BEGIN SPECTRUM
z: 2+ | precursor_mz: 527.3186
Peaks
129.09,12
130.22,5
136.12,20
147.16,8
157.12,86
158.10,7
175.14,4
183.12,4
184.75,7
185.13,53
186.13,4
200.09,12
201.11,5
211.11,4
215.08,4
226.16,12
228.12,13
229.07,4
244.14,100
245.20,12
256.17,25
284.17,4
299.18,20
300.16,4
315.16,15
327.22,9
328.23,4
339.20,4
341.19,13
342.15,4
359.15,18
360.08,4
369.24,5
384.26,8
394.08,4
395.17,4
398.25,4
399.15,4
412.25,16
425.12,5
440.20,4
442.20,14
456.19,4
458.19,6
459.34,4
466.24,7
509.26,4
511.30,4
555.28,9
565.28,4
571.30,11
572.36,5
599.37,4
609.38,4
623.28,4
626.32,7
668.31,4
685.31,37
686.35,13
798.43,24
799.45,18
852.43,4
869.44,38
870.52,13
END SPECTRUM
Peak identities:
mz,ion
129.09,y(1)-H2O
147.16,y(1)
157.12,a(2)
185.13,b(2)
226.16,y(2)-H2O
228.12,a(3)
244.14,y(2)
256.17,b(3)
341.19,a(4) or y(3)-H2O
359.15,y(3)
360.08,y(3)+i
369.24,b(4)
440.20,y(4)-H2O
458.19,y(4)
466.24,b(5)-NH3
571.30,y(5)
572.36,y(5)+i
668.31,y(6)-NH3
685.31,y(6)
686.35,y(6)+i
798.43,y(7)
852.43,y(8)-NH3
869.44,y(8)
870.52,y(8)+i
Best candidate: ALAINLVDPK (99%)
Calculated mass: 1052.6230 Da; Error: -0.3 ppm; Matched intensity: 65%; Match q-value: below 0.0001; Measured neutral mass: 1052.623 Da

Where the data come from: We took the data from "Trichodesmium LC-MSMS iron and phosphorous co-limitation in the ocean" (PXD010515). The sample was taken from Trichodesmium erythraeum IMS101. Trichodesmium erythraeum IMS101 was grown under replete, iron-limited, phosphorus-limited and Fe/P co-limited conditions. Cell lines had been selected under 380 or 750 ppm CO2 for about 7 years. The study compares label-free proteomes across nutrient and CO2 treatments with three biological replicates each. The sample: strain: IMS101. The protease here was trypsin. Instrument | Orbitrap Fusion. Fragments were measured at unit resolution, so match them within 0.5 m/z.